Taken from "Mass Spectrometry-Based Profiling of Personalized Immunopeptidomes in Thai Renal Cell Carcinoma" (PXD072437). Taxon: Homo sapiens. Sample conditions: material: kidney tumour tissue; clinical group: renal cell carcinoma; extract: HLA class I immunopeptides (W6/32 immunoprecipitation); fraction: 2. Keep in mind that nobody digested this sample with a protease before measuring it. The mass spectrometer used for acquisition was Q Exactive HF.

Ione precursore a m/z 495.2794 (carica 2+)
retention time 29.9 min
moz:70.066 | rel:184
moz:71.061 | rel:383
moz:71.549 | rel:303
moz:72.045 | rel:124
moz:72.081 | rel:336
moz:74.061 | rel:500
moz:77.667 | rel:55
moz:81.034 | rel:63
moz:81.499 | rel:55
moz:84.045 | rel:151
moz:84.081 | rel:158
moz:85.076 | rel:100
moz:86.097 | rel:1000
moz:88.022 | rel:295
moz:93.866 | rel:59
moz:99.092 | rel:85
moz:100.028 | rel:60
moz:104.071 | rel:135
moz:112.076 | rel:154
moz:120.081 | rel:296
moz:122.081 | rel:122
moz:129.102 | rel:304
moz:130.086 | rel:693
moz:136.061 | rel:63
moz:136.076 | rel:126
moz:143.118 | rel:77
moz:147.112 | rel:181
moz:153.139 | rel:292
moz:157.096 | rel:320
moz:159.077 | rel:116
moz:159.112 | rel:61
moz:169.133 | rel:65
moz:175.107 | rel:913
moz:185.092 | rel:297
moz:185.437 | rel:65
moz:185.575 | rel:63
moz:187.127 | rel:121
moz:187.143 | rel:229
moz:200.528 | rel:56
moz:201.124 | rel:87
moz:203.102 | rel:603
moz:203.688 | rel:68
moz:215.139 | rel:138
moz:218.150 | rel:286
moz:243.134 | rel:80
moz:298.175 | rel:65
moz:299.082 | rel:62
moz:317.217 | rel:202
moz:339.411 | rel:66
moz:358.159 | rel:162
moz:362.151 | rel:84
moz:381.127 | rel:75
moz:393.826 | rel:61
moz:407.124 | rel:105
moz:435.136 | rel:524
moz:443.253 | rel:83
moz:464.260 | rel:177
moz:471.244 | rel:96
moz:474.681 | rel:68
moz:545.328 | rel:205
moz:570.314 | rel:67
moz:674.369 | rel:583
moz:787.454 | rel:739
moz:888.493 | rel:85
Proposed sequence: TTLEDIVAK
Certainty: near certain
Modifications: none; Elemental formula: C43H76N10O16; Monoisotopic mass: 988.5441 Da; Share of listed intensity explained: 60%; Bonds covered: 7 of 8; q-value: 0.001; Protein: Versican core protein (VCAN, P13611); Protein positions: 1261-1269; Taxon: Homo sapiens; Order not shown by the fragments: D5-I6
Annotated peaks:
147.112	y1
218.150	y2
317.217	y3
545.328	y5
674.369	y6
787.454	y7
888.493	y8
203.102	b2
129.102	y1-H2O
130.086	y1-NH3
201.124	y2-NH3
185.092	b2-H2O
298.175	b3-H2O
74.061	a1
175.107	a2
187.143	int. TL-CO
215.139	int. TL
243.134	int. LE
358.159	int. LED
471.244	int. LEDI
72.081	imm. V
84.045	imm. E-H2O
84.081	imm. K-NH3
86.097	imm. L/I